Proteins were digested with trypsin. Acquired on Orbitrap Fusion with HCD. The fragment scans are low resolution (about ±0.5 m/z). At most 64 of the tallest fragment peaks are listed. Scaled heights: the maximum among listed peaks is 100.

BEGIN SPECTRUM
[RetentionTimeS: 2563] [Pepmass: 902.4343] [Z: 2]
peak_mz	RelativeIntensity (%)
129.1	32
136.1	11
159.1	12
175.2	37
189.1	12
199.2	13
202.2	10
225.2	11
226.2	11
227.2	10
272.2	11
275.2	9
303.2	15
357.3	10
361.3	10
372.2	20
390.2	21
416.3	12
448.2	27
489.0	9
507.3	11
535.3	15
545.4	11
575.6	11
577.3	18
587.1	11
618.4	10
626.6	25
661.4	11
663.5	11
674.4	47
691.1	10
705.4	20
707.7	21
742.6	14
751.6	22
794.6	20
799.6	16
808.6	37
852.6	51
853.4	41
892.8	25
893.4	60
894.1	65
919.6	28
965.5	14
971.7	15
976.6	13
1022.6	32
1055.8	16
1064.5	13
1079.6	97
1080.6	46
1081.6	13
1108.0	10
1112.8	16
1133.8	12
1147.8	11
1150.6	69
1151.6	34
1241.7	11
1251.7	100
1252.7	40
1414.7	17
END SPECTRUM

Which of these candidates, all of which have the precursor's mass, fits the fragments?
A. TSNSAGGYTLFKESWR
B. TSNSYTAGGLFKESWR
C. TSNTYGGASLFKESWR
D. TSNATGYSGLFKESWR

Candidate B. Ion matches (b and y): 15 for A, 20 for B, 11 for C and 12 for D.

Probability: 0.99
Peaks accounted for:
ion	m/z
y1+	175.2
y2+	361.3
y3+	448.2
y4+	577.3
y5+	705.4
y6+	852.6
y7+	965.5
y8+	1022.6
y9+	1079.6
y10+	1150.6
y11+	1251.7
y11++	626.6
y12+	1414.7
y13++	751.6
y14++	808.6
b2+	189.1
b3+	303.2
b4+	390.2
y13-H2O++	742.6
b4-H2O+	372.2
b5-H2O+	535.3
a3+	275.2
prec-H2O++	893.4
imm Y	136.1
imm W	159.1
y9+ M+1	1080.6
y10+ M+1	1151.6
y11+ M+1	1252.7